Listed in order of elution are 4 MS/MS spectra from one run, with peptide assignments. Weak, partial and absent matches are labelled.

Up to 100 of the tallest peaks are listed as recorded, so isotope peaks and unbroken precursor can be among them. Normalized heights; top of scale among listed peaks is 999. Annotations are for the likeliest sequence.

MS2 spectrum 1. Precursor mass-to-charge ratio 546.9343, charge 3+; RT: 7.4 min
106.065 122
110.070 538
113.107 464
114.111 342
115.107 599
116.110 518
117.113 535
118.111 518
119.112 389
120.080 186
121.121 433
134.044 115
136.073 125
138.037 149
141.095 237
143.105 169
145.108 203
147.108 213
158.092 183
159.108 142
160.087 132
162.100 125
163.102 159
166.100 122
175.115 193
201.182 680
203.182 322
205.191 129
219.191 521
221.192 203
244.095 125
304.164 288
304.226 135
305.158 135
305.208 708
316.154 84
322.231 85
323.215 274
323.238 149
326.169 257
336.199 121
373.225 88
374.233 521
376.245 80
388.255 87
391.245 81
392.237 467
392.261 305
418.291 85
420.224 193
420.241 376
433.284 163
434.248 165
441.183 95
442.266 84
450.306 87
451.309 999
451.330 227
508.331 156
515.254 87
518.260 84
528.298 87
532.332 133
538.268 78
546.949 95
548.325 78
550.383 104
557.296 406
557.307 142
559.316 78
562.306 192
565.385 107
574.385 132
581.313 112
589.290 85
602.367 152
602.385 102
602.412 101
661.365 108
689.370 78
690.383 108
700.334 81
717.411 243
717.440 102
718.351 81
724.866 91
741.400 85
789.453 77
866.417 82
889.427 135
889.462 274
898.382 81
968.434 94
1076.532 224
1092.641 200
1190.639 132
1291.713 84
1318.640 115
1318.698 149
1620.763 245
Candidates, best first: unidentified
Measured neutral mass: 1637.781 Da

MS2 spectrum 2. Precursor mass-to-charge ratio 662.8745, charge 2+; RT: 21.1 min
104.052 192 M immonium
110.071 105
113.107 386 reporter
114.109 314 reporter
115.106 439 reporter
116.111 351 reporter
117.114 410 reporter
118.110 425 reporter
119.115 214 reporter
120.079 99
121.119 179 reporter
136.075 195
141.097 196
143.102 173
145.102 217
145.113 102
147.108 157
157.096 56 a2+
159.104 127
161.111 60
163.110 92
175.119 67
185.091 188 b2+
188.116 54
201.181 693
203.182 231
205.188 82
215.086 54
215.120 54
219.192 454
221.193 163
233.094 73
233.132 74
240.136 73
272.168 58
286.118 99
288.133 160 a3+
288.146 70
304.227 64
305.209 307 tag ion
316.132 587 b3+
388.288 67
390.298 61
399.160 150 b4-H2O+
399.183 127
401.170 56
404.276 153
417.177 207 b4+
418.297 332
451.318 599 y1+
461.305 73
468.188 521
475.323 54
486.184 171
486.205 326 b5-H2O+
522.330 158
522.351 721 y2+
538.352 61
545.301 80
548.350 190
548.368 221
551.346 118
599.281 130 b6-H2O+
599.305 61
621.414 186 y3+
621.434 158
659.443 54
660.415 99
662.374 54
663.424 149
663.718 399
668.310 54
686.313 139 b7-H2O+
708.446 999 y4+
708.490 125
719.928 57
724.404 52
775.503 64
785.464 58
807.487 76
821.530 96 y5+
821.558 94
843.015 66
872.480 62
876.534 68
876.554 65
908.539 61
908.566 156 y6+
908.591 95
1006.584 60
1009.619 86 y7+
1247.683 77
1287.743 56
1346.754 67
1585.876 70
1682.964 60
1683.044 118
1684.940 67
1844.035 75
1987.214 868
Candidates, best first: {"(ac)-AAMTSISVAK(itraq8)": "99%"}
Molecular formula: C50[13C]7H101N14[15N]O18S
Monoisotopic mass: 1323.7375 Da
Precursor error: -2.3 ppm
Protein: Alpha/beta hydrolase fold-3 domain-containing protein (Ahy_A05g025007, A0A445D7E7)
Species: Arachis hypogaea
Measured neutral mass: 1323.734 Da

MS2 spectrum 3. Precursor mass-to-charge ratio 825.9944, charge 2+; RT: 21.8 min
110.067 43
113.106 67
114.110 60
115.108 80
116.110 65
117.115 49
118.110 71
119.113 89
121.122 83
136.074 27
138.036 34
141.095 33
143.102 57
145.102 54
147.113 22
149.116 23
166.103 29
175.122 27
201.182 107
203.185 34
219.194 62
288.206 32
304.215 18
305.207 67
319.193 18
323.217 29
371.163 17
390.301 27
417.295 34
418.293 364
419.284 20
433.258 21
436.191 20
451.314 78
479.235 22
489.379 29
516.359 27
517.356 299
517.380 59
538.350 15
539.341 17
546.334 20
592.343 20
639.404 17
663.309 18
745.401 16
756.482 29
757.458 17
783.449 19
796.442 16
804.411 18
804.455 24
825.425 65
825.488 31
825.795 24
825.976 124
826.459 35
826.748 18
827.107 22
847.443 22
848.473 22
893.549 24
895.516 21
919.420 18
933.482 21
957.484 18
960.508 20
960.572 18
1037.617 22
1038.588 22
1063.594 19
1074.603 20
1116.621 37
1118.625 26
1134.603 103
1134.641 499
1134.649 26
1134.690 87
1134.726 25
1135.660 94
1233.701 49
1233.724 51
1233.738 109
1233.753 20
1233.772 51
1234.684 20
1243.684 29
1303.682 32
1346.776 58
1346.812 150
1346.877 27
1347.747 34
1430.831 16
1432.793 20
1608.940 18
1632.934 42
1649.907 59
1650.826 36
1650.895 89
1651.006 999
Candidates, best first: unknown
Measured neutral mass: 1649.974 Da

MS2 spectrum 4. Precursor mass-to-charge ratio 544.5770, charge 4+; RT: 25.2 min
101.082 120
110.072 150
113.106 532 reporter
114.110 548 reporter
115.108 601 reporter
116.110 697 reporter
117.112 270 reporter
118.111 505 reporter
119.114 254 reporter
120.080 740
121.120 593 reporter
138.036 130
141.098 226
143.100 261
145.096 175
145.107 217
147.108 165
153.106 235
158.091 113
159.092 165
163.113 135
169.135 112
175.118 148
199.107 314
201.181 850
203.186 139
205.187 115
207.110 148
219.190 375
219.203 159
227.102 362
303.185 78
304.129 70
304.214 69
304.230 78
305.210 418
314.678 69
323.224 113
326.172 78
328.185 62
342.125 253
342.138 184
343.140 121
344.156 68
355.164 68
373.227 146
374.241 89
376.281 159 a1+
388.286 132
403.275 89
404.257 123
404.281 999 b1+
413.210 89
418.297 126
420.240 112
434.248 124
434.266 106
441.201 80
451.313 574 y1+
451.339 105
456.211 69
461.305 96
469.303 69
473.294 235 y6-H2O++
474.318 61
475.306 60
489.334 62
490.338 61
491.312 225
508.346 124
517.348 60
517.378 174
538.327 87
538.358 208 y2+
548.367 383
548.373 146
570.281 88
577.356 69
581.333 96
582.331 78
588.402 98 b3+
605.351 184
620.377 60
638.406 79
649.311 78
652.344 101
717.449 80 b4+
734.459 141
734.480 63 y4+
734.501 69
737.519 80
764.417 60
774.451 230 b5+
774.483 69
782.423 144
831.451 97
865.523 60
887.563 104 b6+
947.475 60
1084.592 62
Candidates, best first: {"(itraq8)-VIAEGLVPEQTPVSK(itraq8)": "55%"}
Measured neutral mass: 2174.279 Da

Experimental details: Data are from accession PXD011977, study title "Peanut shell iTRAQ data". The specimen is from Arachis hypogaea. Sample details: run type: fraction series; material: shell; extract: high-pH reversed-phase peptide fraction; itraq channels: mixed treatment conditions. Digested with trypsin. The instrument in this experiment was TripleTOF 5600.